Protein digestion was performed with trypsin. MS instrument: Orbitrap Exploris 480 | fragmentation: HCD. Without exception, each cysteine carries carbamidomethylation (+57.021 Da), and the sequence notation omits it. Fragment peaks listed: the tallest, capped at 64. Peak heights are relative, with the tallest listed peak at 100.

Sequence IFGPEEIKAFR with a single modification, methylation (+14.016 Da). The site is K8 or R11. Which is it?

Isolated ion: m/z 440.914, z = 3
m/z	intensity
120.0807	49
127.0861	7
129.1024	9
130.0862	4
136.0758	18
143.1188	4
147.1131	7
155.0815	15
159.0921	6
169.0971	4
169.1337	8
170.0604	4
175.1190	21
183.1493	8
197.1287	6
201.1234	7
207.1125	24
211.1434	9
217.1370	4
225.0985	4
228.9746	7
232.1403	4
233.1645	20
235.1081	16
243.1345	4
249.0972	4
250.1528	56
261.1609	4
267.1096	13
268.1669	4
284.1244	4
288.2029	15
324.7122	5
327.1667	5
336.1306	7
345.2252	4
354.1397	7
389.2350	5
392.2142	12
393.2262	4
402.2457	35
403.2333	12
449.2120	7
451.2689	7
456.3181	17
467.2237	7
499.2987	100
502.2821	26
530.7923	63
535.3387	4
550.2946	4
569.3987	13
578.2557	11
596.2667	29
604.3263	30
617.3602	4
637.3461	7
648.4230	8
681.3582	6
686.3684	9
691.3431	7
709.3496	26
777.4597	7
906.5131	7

The ions y1 at 175.1190 and y3 at 393.2262 fit K8 and not R11. Position of the modification: K8. Written out: IFGPEEIK[Methyl]AFR.

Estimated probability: 0.90
Ion assignments: 120.08 -> imm. F, 175.12 -> y1, 233.16 -> a2, 261.16 -> b2, 268.17 -> y4++, 284.12 -> internal-GPE, 324.71 -> y5++, 389.24 -> y6++, 393.23 -> y3, 502.28 -> y8++, 530.79 -> y9++, 535.34 -> y4, 604.33 -> y10++, 648.42 -> y5, 777.46 -> y6, 906.51 -> y7